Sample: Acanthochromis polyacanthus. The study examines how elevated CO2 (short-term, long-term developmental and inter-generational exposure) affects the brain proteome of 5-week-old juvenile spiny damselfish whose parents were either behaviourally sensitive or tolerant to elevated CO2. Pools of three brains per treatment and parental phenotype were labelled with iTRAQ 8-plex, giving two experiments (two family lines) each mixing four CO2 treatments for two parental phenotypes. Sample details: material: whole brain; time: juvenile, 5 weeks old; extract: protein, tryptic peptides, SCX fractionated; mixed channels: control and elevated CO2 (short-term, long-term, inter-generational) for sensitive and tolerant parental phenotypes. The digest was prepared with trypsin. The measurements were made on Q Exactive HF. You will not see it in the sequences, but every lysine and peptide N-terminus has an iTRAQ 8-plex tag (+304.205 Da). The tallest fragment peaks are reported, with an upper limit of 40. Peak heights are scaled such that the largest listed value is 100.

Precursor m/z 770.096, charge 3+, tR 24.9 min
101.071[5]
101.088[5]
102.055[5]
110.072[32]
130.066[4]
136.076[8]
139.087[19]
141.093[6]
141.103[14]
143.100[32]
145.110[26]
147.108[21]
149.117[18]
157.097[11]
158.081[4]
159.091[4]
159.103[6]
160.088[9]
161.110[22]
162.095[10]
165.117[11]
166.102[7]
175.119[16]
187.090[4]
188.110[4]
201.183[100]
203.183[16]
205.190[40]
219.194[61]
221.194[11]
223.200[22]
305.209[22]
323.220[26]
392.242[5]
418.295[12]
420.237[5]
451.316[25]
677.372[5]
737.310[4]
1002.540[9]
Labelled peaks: 451.316 -> y1 | 392.242 -> b1 | 677.372 -> b4 | 101.071 -> imm. Q | 102.055 -> imm. E | 110.072 -> imm. H
Best hit: SVADAIRDEHAFLQK
Confidence in the match: 60%
Also possible: none in contention
Observed mass: 2307.266 Da